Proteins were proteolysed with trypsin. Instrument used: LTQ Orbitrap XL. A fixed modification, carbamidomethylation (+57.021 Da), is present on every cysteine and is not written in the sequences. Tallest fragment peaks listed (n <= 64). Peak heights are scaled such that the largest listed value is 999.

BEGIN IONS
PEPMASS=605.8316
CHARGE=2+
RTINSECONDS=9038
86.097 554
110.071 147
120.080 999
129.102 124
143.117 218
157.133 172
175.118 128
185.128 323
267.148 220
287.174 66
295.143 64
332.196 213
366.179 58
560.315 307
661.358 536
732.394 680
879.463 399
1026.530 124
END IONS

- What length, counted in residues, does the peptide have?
  It contains 12 residues.

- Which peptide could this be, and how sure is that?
  LAFFATGAAVSR
Match confidence: very strong

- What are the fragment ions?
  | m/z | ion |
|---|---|
| 86.097 | immonium L/I |
| 120.080 | immonium F |
| 157.133 | a2 |
| 175.118 | y1 |
| 185.128 | b2 |
| 267.148 | int(FF-CO) |
| 295.143 | int(FF) |
| 332.196 | b3 |
| 366.179 | int(AFF) |
| 560.315 | y6 |
| 661.358 | y7 |
| 732.394 | y8 |
| 879.463 | y9 |
| 1026.530 | y10 |

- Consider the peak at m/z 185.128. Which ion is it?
  The peak at m/z 185.128 comes from b2, that is, the first 2 residues (LA), charge 1+.

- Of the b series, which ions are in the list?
  b2 and b3.

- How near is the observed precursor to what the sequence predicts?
  Calculated m/z: 605.8326; error: -1.6 ppm.

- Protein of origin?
  Aspartate-semialdehyde dehydrogenase (B8W72_12300, A0A1Y3LB07), residues 69 to 80; the same sequence is also encoded elsewhere (other genes: 7).